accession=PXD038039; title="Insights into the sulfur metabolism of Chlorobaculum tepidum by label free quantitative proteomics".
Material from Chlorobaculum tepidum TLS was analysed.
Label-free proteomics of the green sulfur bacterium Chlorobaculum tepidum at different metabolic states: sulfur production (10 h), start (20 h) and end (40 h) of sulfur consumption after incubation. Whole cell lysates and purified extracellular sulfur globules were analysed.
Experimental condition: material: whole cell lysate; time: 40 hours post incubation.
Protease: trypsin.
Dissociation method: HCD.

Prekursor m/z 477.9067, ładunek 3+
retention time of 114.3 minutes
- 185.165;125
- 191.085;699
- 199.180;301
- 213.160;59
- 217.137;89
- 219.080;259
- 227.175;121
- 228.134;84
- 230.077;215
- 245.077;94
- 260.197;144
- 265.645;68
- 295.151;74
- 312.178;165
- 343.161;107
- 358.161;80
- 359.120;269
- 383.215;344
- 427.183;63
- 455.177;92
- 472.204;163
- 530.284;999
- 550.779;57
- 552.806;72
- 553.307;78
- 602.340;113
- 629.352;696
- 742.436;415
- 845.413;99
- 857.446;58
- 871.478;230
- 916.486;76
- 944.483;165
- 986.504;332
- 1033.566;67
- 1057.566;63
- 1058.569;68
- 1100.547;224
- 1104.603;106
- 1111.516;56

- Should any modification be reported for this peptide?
  No, none.

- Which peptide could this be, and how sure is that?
  SMINDELVFAHR
How sure: secure

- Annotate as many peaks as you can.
  185.165 -> LV-CO internal, 191.085 -> a2, 213.160 -> LV internal, 219.080 -> b2, 228.134 -> IN internal, 230.077 -> ND internal, 245.077 -> DE internal, 265.645 -> y4²⁺, 295.151 -> y2-NH3, 312.178 -> y2, 343.161 -> IND internal, 358.161 -> DEL internal, 359.120 -> NDE internal, 383.215 -> y3, 472.204 -> INDE internal, 530.284 -> y4, 550.779 -> y9²⁺, 629.352 -> y5, 742.436 -> y6, 871.478 -> y7, 986.504 -> y8, 1100.547 -> y9

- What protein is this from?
  Pyruvate flavodoxin/ferrodoxin oxidoreductase (nifJ, Q8KC02), residues 193 to 204.

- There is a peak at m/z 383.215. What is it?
  That's y3 at m/z 383.215, in other words the last 3 residues (AHR), charge 1+.

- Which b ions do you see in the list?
  b2.

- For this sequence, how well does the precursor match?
  Computed m/z 477.9065, giving +0.4 ppm error.